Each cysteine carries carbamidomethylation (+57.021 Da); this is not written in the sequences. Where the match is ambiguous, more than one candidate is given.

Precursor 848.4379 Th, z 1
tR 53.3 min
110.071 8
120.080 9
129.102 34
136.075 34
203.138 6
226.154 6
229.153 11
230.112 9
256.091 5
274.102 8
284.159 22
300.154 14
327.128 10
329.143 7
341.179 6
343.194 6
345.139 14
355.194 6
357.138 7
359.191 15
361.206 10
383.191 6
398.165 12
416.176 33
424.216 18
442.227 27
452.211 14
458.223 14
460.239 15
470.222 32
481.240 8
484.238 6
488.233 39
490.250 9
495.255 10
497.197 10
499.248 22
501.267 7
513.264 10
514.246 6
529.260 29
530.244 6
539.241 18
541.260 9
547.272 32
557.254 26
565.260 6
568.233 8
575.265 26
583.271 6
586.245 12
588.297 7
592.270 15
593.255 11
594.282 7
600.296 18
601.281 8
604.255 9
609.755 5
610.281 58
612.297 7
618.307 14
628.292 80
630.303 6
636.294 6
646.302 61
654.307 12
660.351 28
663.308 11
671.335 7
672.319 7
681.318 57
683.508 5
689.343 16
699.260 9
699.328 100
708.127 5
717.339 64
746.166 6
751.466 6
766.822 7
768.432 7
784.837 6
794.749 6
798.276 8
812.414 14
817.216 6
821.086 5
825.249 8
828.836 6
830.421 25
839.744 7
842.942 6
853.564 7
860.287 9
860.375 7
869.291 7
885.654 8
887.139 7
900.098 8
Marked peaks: y2 +AL 203.138; y4 +SA 361.206; y5 +E 490.250; y6 +G 547.272; y7 +I 660.351; b4 359.191; b5 +E 488.233; b6 +S 575.265; b7 +A 646.302; b8 +A 717.339; y4-18 343.194; y6-18 529.260; b4-18 341.179; b5-18 470.222; b6-18 557.254; b7-18 628.292; b8-18 699.328; a5 460.239; a7 618.307; a8 689.343; precursor-18 830.421; SAA internal 230.112; GES-18 internal 256.091; GES internal 274.102; IGE internal 300.154; GESA internal 345.139
Leading candidate: STIGESAAL
Confidence in the match: 99%
Error: +2.3 ppm
Share of listed intensity explained: 45%
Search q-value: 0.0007
Precursor neutral mass: 847.431 Da
Residues whose order the peaks leave open: S1-T2

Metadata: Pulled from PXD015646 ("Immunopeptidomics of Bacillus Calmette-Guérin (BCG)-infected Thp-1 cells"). Recorded for this sample: organism: Homo sapiens infected with Mycobacterium bovis BCG; strain: THP-1; material: macrophage-like cells (PMA-differentiated); treatment: infection with BCG-GFP; extract: HLA class I-bound peptides (W6/32 immunoprecipitation); fraction: pooled even HPLC fractions. Proteolytic digestion was not part of the sample preparation. Instrument for these spectra: Orbitrap Fusion Lumos.